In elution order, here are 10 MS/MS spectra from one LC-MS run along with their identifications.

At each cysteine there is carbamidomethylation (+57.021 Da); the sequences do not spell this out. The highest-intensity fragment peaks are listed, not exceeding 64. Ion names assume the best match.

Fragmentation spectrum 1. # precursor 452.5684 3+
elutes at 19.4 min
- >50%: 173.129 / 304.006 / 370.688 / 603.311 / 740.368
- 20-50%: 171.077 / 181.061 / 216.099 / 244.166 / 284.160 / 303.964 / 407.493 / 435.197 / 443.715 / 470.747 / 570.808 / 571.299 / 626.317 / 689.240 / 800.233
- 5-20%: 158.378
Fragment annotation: y2 +PK = 244.166; y6 = 603.311; y7 +H = 740.368; y7++ = 370.688; y9++ +TV = 470.747; y11++ +SI = 570.808; b2 +SQ = 216.099; y12-NH3++ = 626.317
Leading candidate: SQSITVHSTGNPK, probability 90%
Observed mass: 1354.683 Da

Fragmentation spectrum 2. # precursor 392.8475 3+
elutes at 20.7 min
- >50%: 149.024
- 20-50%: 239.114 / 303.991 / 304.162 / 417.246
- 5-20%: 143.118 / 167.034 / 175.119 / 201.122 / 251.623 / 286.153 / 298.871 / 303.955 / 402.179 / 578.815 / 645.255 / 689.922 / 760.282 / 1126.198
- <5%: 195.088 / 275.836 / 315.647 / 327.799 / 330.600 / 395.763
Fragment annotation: y1 +R = 175.119; y2 +E = 304.162; y3 +I = 417.246; b2 +TH = 239.114; b3 +Y = 402.179; b5 +QD = 645.255; b6 +D = 760.282; y2-H2O = 286.153
Leading candidate: THYQDDIER, probability 99%
Observed mass: 1175.521 Da

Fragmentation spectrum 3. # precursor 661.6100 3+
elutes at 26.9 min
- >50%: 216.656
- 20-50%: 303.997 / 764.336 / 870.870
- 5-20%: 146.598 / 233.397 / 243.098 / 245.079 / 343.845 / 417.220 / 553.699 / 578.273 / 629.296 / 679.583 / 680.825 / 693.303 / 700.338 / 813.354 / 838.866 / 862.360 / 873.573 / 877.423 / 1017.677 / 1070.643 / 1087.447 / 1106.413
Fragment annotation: y4 = 578.273; y5 +D = 693.303; y6 +A = 764.336; y7 +L = 877.423; y13++ = 813.354; y14++ +D = 870.870; b2 +(ac)-AE = 243.098; b9 = 1106.413; y6-CH4SO = 700.338; y14-CH4SO++ = 838.866; y14-NH3++ = 862.360
Leading candidate: (ac)-AEDSDM(ox)RNELADM(ox)QQR, probability 90%
Observed mass: 1981.808 Da

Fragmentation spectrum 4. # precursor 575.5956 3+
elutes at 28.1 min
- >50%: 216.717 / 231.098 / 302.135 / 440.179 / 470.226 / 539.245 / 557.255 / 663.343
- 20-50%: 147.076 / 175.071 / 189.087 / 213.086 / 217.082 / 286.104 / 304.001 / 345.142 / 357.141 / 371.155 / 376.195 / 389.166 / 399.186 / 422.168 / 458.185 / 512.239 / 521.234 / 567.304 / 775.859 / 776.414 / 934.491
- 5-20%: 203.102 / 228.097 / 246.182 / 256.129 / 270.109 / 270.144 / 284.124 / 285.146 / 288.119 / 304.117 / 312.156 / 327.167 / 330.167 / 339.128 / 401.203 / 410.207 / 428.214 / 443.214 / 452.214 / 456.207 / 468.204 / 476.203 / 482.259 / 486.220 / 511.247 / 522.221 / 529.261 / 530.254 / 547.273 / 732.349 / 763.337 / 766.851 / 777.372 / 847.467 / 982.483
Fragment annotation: y4 = 482.259; y9 = 982.483; y13++ = 732.349; y14++ +S = 775.859; b2 +SS = 175.071; y14-H2O++ = 766.851; a2 = 147.076
Leading candidate: SSSSEQHTDANVFSTK, probability 90%
Observed mass: 1723.765 Da

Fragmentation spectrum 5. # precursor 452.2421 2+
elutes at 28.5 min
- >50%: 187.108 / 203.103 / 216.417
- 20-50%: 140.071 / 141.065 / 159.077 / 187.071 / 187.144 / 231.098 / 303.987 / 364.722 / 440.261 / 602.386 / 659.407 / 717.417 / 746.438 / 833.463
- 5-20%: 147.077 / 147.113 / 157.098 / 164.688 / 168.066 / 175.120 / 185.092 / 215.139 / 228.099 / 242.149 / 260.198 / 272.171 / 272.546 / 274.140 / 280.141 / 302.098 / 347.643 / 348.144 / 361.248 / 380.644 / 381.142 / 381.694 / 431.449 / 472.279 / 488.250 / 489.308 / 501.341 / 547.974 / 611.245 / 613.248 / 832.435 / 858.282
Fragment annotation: y1 +K = 147.113; y2 +I = 260.198; y3 +T = 361.248; y4 +Q = 489.308; y5 +L = 602.386; y6 +D = 717.417; y7 +D = 832.435; b2 +AD = 187.071; b3 +D = 302.098; y4-NH3 = 472.279; a2 = 159.077
Leading candidate: ADDLQTIK, probability 99%
Observed mass: 902.470 Da

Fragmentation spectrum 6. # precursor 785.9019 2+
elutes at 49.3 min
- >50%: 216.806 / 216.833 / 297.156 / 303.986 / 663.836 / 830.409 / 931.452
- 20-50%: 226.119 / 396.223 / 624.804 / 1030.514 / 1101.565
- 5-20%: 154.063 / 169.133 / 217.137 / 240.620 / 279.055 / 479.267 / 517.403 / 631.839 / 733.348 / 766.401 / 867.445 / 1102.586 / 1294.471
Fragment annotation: y7 = 733.348; y8 +P = 830.409; y9 +T = 931.452; y10 +V = 1030.514; y11 +A = 1101.565; y13++ +PQ = 663.836; y8-CH4SO = 766.401; y13-CH4SO++ = 631.839; a2 = 217.137; int(PQA) = 297.156; int(PQAV) = 396.223
Leading candidate: LMPQAVTPGGPVEM(ox)K, probability 90%
Observed mass: 1569.789 Da

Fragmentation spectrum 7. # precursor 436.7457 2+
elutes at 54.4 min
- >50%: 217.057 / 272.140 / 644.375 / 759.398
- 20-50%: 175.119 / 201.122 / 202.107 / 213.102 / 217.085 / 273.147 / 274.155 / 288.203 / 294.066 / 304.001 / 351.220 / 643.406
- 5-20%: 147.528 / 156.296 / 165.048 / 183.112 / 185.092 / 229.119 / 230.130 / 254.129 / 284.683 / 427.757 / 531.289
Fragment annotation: y1 +R = 175.119; y2 +L = 288.203; y4 +NE = 531.289; y5 +L = 644.375; y6 +D = 759.398; b2 +ID = 229.119; a2 = 201.122
Leading candidate: IDLNELR, probability 95%
Observed mass: 871.477 Da

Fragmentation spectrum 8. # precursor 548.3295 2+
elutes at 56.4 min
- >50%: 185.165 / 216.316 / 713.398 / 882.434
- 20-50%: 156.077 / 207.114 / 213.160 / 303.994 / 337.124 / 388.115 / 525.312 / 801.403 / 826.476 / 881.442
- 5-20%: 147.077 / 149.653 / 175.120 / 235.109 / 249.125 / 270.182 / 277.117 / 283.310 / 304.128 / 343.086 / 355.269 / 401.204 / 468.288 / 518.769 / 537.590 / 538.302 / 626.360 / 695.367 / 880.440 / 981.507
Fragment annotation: y1 +R = 175.120; y4 +PPV = 468.288; y5 +G = 525.312; y6 +T = 626.360; y7 +S = 713.398; y8 +I = 826.476; b3 +VGL = 270.182
Leading candidate: VGLISTGPPVR, probability 99%
Observed mass: 1094.644 Da

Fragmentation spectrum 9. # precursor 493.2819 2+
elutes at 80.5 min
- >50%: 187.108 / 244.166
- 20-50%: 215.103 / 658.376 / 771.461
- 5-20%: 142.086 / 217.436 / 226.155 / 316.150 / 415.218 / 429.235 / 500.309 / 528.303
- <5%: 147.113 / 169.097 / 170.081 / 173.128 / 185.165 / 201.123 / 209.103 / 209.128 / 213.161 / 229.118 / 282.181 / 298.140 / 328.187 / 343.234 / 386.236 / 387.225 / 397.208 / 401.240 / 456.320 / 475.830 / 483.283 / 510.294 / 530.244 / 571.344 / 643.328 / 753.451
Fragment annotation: y1 +K = 147.113; y2 +P = 244.166; y3 +V = 343.234; y4 +L = 456.320; y5 +D = 571.344; y6 +S = 658.376; y7 +L = 771.461; y7++ = 386.236; b2 +DV = 215.103; b3 +L = 328.187; b4 +S = 415.218; b5 +D = 530.244; b6 +L = 643.328; y2-H2O = 226.155; y7-H2O = 753.451; b4-H2O = 397.208; a2 = 187.108; a4 = 387.225; int(LS-CO) = 173.128; int(VL-CO) = 185.165; int(LS) = 201.123; int(VL) = 213.161; int(DL) = 229.118; int(LSD-H2O) = 298.140; int(LSD) = 316.150; int(LSDL) = 429.235
Leading candidate: DVLSDLVPK, probability 99%
Observed mass: 984.549 Da

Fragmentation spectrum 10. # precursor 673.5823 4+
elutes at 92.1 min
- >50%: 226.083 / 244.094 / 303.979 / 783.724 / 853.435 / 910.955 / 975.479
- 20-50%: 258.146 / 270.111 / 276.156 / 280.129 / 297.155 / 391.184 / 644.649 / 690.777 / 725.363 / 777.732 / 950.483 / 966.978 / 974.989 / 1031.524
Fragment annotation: y2 +EK = 276.156; y3 +D = 391.184; y8 = 950.483; y14++ = 853.435; y15++ +D = 910.955; y16++ +Q = 974.989; y17++ +I = 1031.524; y20+++ +GTE = 783.724; b2 +EN = 244.094; y2-H2O = 258.146; b2-H2O = 226.083
Leading candidate: ENVGTEIQDFRPHFAGEIFLDEK, probability 90%
Observed mass: 2690.300 Da

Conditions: Source species: Danio rerio. Sample details: material: photoreceptor outer segments (retina); genotype: wild type sibling; time: adult, 5 months; extract: sucrose gradient enriched outer segments. The proteins had been digested by trypsin. MS instrument: Q Exactive HF | fragmentation: HCD.